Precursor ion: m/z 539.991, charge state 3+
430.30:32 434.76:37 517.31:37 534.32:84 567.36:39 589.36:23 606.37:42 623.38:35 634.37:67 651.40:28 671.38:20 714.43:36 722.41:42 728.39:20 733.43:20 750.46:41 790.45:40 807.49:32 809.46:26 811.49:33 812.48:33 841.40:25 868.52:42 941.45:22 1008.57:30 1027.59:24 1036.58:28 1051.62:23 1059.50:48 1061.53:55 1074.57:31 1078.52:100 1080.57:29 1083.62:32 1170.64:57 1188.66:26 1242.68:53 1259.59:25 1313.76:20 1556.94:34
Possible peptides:
  [Carbamidomethyl]-QVRPIVGPFHAVLK (0.35)
Neutral mass: 1616.951 Da
Ions assigned: y4 at 430.30 | y8(2+) at 434.76 | b9-18(2+) at 517.31 | precursor-17(3+) at 534.32 | y5 at 567.36 | y11(2+) at 589.36 | b5-17 at 634.37 | b5 at 651.40 | b12-17(2+) at 671.38 | y6 at 714.43 | b6-17 at 733.43 | b6 at 750.46 | b7-17 at 790.45 | b7 at 807.49 | y7 at 811.49 | y8 at 868.52 | b9 at 1051.62 | b10-18 at 1170.64 | b10 at 1188.66 | b11-17 at 1242.68

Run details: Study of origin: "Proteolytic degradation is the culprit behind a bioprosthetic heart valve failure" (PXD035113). In terms of species, the sample is from Homo sapiens. Proteolysis: trypsin. MS used: maXis.